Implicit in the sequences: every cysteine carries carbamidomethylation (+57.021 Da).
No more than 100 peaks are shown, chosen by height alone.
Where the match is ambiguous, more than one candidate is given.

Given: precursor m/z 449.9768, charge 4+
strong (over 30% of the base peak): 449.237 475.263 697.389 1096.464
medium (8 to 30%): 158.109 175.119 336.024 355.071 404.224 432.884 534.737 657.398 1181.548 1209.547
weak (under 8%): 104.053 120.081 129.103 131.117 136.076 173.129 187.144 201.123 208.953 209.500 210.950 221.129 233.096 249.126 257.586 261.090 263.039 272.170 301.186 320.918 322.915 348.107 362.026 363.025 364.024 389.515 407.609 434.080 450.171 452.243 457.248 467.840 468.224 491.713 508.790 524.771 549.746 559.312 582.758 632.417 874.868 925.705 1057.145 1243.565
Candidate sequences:
* MEGHYVHAGNIIATQR (prob. 90%)
PTMs: none | Formula: C77H121N25O23S | Explained intensity: 48% | From protein: Large ribosomal subunit protein bL27m (MRPL27, Q9P0M9) | Protein positions: 56-71 | Residues whose order the peaks leave open: M1-E2, G3-G9, T14-Q15
Peak annotations:
b10: 1096.464
y4: 475.263
a11: 1181.548
b11: 1209.547
y1: 175.119
y3: 404.224
Imm-Y: 136.076
b9++: 491.713
Imm-M: 104.053
b2: 261.090
a2: 233.096
y4-H2O: 457.248

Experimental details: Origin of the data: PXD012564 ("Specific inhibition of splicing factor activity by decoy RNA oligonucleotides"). Species: Homo sapiens. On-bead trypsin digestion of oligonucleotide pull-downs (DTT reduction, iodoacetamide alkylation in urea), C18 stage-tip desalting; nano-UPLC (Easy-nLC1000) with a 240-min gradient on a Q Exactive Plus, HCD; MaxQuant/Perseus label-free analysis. Experimental condition: strain: HEK293; material: nuclear extract; extract: biotinylated RNA oligonucleotide pull-down. The proteins were cleaved with trypsin. Where isotope peaks gave a fragment's charge, it was converted to its singly charged m/z.